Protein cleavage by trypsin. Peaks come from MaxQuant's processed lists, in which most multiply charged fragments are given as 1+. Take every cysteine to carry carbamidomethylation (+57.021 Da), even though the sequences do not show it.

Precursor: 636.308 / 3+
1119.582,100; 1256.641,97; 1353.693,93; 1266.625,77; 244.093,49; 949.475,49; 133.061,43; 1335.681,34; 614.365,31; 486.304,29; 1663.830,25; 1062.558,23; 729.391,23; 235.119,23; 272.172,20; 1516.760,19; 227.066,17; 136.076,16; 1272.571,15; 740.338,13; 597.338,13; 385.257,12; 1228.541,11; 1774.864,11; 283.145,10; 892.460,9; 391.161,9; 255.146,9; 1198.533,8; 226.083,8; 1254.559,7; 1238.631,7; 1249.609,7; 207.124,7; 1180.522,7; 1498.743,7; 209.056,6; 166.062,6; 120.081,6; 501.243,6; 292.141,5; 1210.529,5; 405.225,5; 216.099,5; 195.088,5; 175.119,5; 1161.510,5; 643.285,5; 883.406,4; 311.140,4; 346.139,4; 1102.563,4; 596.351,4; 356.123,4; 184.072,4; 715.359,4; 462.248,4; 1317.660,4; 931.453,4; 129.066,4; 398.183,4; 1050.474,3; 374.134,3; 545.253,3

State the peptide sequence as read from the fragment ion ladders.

With m/z 636.308 and charge 3+, the precursor has a neutral mass of 1905.902 Da.

Series: y; read from: C-terminus; start: water plus a proton (19.018):
y1 175.119: +156.101 = R
y2 272.172: +97.053 = P
y3 385.257: +113.085 = L/I
y4 486.304: +101.047 = T
y5 614.365: +128.061 = Q
y6 729.391: +115.026 = D
y7 892.460: +163.069 = Y
y8 949.475: +57.015 = G
y9 1062.558: +113.083 = L/I
y10 1119.582: +57.024 = G
y11 1256.641: +137.059 = H
y12 1353.693: +97.052 = P
y13 1516.760: +163.067 = Y
y14 1663.830: +147.070 = F
The gap from the last y ion to the whole peptide (MH+) is 243.08, which corresponds to possibly D + Q, or E + N (order not shown)

The b ladder begins at 1.007 (a proton) and is read from the N-terminus:
b2 244.093: +243.086 = possibly D + Q, or E + N, or G + W (order not shown)
b3 391.161: +147.068 = F

That gives [243.086]FYPHGLGYDQTLPR; these steps do not settle the rest. Mass does not tell L from I, so L stands for either.

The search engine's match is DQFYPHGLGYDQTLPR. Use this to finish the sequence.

- DQ: calculated 243.086, observed 243.086
Its calculated mass is 1905.901 Da, and the precursor gives 1905.902.

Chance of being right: 99%
What each peak is: Imm-F 120.08, Imm-Y 136.08, y1 175.12, int(HG) 195.09, int(PH-28) 207.12, a2 216.10, b2-18 226.08, b2-17 227.07, int(PH) 235.12, b2 244.09, y2-17 255.15, y2 272.17, int(FY-28) 283.15, int(PHG) 292.14, int(FY) 311.14, b3-17 374.13, y3 385.26, b3 391.16, int(YPH) 398.18, int(PHGL) 405.23, int(PHGLG) 462.25, y4 486.30, int(FYPH) 545.25, y5-18 596.35, y5-17 597.34, y5 614.37, y6 729.39, y7 892.46, y8 949.48, y9 1062.56, y10-17 1102.56, y10 1119.58, b10-17 1161.51, y11-18 1238.63, y11 1256.64, y12-18 1335.68, y12 1353.69, y13-18 1498.74, y13 1516.76, y14 1663.83, y15-17 1774.86